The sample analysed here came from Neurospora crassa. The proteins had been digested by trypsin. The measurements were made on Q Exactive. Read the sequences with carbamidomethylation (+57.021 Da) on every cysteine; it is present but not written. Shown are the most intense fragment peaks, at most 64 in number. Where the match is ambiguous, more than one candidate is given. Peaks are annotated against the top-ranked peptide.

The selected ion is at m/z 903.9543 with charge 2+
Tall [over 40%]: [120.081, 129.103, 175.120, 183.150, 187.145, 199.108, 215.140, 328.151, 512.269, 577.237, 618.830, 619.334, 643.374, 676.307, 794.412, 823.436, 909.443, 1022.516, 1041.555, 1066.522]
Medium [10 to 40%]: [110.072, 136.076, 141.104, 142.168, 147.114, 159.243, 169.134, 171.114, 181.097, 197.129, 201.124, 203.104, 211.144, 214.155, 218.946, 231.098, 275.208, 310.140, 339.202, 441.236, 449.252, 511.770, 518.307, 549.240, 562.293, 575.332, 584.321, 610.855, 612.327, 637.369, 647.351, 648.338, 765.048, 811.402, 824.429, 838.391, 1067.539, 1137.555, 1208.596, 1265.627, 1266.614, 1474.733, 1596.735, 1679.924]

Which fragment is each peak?
- y1, 147.114
- y2, 275.208
- y6, 637.369
- y7, 823.436
- y10, 1066.522
- y11, 1137.555
- y12, 1208.596
- y13, 1265.627
- y16, 1596.735
- b2, 211.144
- b4, 441.236
- y1-H2O, 129.103
- y17-H2O 2+, 838.391
- a2, 183.150
- imm F, 120.081

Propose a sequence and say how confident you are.
IPTETGAAGADWGASFKK [near certain]

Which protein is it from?
Uncharacterized protein (NCU04276, Q1K792), residues 52 to 69.